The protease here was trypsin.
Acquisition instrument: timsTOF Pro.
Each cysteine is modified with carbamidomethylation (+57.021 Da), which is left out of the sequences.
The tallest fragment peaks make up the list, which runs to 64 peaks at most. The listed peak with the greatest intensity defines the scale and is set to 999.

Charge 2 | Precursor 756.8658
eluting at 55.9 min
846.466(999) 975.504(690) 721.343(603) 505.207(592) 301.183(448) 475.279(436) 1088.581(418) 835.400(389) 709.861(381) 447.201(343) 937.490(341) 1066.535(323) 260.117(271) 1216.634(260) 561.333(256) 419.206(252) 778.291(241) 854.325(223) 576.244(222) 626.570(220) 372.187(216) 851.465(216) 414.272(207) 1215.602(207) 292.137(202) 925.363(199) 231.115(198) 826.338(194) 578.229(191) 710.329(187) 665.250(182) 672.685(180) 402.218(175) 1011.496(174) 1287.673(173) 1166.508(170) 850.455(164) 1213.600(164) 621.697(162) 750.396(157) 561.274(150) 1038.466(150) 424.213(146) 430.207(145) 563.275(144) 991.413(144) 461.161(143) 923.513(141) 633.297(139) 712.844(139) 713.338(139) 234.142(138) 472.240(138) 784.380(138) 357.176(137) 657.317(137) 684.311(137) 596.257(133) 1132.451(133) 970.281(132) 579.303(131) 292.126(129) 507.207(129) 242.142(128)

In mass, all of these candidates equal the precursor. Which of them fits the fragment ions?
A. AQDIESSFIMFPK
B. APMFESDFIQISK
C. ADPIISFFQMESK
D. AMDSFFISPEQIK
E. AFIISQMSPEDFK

B.

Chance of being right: 0.99
Fragment assignments: 234.14 -> y2 | 419.21 -> a4 | 447.20 -> b4 | 475.28 -> y4 | 505.21 -> PMFE internal | 576.24 -> b5 | 712.84 -> y12-NH3++ | 721.34 -> y12++ | 778.29 -> b7 | 850.46 -> y7 | 925.36 -> b8 | 937.49 -> y8 | 1038.47 -> b9 | 1066.54 -> y9 | 1166.51 -> b10 | 1213.60 -> y10